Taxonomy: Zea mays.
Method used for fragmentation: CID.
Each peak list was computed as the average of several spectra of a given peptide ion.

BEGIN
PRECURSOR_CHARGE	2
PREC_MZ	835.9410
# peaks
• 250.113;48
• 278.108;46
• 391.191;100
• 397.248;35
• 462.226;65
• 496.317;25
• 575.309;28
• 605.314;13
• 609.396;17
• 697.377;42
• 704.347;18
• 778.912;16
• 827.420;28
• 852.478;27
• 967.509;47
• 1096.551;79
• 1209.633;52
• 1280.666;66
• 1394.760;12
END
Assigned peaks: 397.25 is y3 +HIK, 496.32 is y4 +V, 609.40 is y5 +I, 852.48 is y7 +NE, 967.51 is y8 +D, 1096.55 is y9 +E, 1209.63 is y10 +L, 605.31 is y10(2+), 1280.67 is y11 +A, 697.38 is y12(2+) +L, 778.91 is y13(2+) +Y, 278.11 is b2 +NY, 391.19 is b3 +L, 462.23 is b4 +A, 575.31 is b5 +L, 704.35 is b6 +E, 250.11 is a2, 827.42 is parent-NH3(2+)
Proposed sequence: NYLALEDNEIVHIK
ID confidence: 0.99
Theoretical neutral mass: 1669.8675 Da